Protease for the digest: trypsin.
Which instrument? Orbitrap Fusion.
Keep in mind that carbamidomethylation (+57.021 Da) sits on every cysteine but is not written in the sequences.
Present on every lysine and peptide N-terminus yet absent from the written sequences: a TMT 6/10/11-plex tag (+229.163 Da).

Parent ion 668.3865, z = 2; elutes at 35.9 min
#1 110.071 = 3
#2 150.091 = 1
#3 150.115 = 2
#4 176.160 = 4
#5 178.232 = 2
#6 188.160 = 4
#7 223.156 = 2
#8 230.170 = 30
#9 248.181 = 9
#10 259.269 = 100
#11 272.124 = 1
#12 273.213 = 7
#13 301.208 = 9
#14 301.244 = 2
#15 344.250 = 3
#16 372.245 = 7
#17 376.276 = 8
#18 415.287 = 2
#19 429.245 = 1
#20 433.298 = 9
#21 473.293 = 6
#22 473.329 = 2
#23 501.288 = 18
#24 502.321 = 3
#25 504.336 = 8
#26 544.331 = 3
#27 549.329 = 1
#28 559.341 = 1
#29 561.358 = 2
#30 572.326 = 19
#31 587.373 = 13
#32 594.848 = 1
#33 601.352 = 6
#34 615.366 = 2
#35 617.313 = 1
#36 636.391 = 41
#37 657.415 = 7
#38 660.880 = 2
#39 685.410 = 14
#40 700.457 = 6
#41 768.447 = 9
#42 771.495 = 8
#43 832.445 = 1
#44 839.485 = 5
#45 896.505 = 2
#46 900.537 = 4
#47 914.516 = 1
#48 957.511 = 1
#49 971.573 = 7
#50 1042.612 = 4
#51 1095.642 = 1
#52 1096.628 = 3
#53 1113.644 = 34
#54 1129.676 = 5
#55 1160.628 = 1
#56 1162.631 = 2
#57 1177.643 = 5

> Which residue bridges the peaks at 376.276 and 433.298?
A difference of 57.022 is observed; it matches glycine (G), residue mass 57.021.

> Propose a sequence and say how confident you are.
AAEALM[Oxidation]AGK (confidence 0.98)

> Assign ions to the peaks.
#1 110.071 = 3 ?
#2 150.091 = 1 ?
#3 150.115 = 2 ?
#4 176.160 = 4 ?
#5 178.232 = 2 ?
#6 188.160 = 4 ?
#7 223.156 = 2 ?
#8 230.170 = 30 whole tag
#9 248.181 = 9 ?
#10 259.269 = 100 ?
#11 272.124 = 1 internal AEA
#12 273.213 = 7 a1
#13 301.208 = 9 b1
#14 301.244 = 2 ?
#15 344.250 = 3 a2
#16 372.245 = 7 b2
#17 376.276 = 8 y1
#18 415.287 = 2 y2-H2O
#19 429.245 = 1 ?
#20 433.298 = 9 y2
#21 473.293 = 6 a3
#22 473.329 = 2 ?
#23 501.288 = 18 b3
#24 502.321 = 3 ?
#25 504.336 = 8 y3
#26 544.331 = 3 a4
#27 549.329 = 1 ?
#28 559.341 = 1 ?
#29 561.358 = 2 ?
#30 572.326 = 19 b4
#31 587.373 = 13 y4-CH4SO
#32 594.848 = 1 ?
#33 601.352 = 6 ?
#34 615.366 = 2 ?
#35 617.313 = 1 ?
#36 636.391 = 41 precursor-CH4SO²⁺
#37 657.415 = 7 a5
#38 660.880 = 2 ?
#39 685.410 = 14 b5
#40 700.457 = 6 y5-CH4SO
#41 768.447 = 9 b6-CH4SO
#42 771.495 = 8 y6-CH4SO
#43 832.445 = 1 b6
#44 839.485 = 5 b7-CH4SO
#45 896.505 = 2 b8-CH4SO
#46 900.537 = 4 y7-CH4SO
#47 914.516 = 1 ?
#48 957.511 = 1 ?
#49 971.573 = 7 y8-CH4SO
#50 1042.612 = 4 ?
#51 1095.642 = 1 ?
#52 1096.628 = 3 ?
#53 1113.644 = 34 ?
#54 1129.676 = 5 ?
#55 1160.628 = 1 ?
#56 1162.631 = 2 ?
#57 1177.643 = 5 ?

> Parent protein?
Putative lipid kinase BmrU (bmrU, P39074), residues 111 to 119.

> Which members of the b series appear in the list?
b1, b2, b3, b4, b5 and b6.